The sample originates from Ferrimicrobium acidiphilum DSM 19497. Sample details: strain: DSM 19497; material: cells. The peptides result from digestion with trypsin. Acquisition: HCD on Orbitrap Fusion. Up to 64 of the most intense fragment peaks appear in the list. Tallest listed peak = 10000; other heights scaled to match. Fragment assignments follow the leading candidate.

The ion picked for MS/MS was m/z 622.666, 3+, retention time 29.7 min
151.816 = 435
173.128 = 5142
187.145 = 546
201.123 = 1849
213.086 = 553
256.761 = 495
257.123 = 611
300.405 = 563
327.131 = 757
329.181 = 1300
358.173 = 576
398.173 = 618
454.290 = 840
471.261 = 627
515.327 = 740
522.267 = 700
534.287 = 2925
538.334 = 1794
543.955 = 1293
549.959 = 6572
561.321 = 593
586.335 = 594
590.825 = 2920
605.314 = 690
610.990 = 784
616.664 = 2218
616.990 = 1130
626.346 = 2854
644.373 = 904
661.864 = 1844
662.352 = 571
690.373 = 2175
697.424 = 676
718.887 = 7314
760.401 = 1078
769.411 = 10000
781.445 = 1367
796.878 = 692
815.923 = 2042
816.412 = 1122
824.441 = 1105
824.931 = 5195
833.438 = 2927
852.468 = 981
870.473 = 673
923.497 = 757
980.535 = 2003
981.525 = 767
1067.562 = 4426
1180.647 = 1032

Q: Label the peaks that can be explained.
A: 515.327 is y4 | 644.373 is y5 +E | 852.468 is y7 +AH | 923.497 is y8 +A | 980.535 is y9 +G | 1067.562 is y10 +S | 534.287 is y10^2 | 1180.647 is y11 +I | 590.825 is y11^2 | 626.346 is y12^2 +A | 661.864 is y13^2 +A | 690.373 is y14^2 +G | 718.887 is y15^2 +G | 769.411 is y16^2 +T | 833.438 is y17^2 +Q | 201.123 is b2 +SL | 329.181 is b3 +Q | 760.401 is y16-18^2 | 824.441 is y17-18^2 | 824.931 is y17-17^2 | 173.128 is a2 | 616.664 is prec-18^3 | 616.990 is prec-17^3 | 257.123 is int(GGAA)

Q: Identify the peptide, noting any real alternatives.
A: SLQTGGAAISGAAHELNIR - 0.99

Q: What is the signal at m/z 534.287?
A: The peak at m/z 534.287 is y10^2: the last 10 residues (SGAAHELNIR), charge 2+.

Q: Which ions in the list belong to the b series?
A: b2 and b3.

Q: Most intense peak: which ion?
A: It is y16^2 at m/z 769.411: the last 16 residues (TGGAAISGAAHELNIR), charge 2+.

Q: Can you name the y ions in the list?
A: y4, y5, y7, y8, y9, y10, y11, y12, y13, y14, y15, y16 and y17.